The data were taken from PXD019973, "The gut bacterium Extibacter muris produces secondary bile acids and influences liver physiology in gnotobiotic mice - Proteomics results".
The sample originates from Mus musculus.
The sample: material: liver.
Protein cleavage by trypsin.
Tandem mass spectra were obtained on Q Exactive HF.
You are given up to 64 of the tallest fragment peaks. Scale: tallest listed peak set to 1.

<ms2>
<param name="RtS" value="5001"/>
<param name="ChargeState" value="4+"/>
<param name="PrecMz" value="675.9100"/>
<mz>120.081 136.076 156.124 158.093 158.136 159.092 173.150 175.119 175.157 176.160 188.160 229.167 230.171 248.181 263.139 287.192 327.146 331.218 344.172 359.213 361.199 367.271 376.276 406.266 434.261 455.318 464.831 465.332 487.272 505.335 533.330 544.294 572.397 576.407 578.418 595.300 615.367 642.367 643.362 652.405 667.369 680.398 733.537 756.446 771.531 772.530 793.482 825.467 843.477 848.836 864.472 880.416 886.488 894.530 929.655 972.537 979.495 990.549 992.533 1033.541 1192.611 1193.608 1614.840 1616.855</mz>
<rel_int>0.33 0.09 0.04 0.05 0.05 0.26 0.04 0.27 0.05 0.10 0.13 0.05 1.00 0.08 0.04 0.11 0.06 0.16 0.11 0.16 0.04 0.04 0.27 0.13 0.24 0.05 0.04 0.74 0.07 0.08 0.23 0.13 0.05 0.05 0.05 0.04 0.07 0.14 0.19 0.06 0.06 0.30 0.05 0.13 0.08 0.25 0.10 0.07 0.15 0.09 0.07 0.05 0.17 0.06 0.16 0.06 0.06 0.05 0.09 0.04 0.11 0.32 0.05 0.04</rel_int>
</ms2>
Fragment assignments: 376.276 [y1 +K[+229.1629]], 733.537 [y2 +K[+229.1629]], 367.271 [y2 2+], 929.655 [y4 +PV], 465.332 [y4 2+], 287.192 [b1 +[+229.1629]-G], 434.261 [b2 +F], 533.330 [b3 +V], 680.398 [b4 +F], 793.482 [b5 +I], 894.530 [b6 +T], 886.488 [b11 2+], 406.266 [a2], 505.335 [a3], 652.405 [a4], 120.081 [immonium F], 230.171 [intact tag]
Possible identities:
#1 [+229.1629]-GFVFITFK[+229.1629]EEDPVK[+229.1629]K[+229.1629] - secure
PTMs: a TMT 6/10/11-plex tag on the N-terminus, a TMT 6/10/11-plex tag on K8, a TMT 6/10/11-plex tag on K14 and a TMT 6/10/11-plex tag on K15
Formula: C118[13C]16H210N22[15N]4O31
Precursor mass error: +1.3 ppm
Backbone bonds with an ion: 9 of 14
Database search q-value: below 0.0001
Organism: Mus musculus
Observed mass: 2699.611 Da
Likely co-fragmented peptide: [+229.1629]-EQGVLSFWR, 2+, precursor 675.87. Ions: 175.119 [y1], 361.199 [y2], 487.272 [b2], 544.294 [b3], 595.300 [y4], 643.362 [b4], 756.446 [b5], 843.477 [b6], 864.472 [y7], 990.549 [b7], 992.533 [y8]